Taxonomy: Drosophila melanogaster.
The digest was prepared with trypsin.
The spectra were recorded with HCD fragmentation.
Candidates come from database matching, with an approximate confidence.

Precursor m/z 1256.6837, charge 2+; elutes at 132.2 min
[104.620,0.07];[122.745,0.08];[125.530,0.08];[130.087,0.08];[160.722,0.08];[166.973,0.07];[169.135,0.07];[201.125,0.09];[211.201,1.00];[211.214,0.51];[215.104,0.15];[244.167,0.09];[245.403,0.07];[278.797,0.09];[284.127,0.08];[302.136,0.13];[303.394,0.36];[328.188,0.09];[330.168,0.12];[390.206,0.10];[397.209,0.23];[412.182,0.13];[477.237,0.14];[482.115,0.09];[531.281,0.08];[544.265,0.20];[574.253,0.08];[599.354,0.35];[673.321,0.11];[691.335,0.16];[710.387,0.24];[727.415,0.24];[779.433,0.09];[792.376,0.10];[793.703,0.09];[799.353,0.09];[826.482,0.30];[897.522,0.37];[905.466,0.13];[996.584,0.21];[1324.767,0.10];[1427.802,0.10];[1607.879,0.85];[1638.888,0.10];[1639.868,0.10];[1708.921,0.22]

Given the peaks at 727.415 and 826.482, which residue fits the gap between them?
Taking the difference yields 99.067, in agreement with valine (V), residue mass 99.068.

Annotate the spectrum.
130.087 (y(1)-17) | 201.125 (y(2)-17) | 215.104 (b(2)) | 284.127 (b(3)-18) | 302.136 (b(3)) | 330.168 (internal SIE) | 390.206 (internal IEF) | 397.209 (b(4)-18) | 412.182 (internal PADQ) | 477.237 (internal SIEF) | 544.265 (b(5)) | 599.354 (y(6)) | 673.321 (b(6)-18) | 691.335 (b(6)) | 710.387 (y(7)-17) | 727.415 (y(7)) | 826.482 (y(8)) | 897.522 (y(9)) | 905.466 (b(8)) | 996.584 (y(10)) | 1324.767 (y(13)) | 1607.879 (y(16)) | 1708.921 (y(17))

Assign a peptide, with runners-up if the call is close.
DVSIEFLTPADQSLVAVQGPQVAK - 90%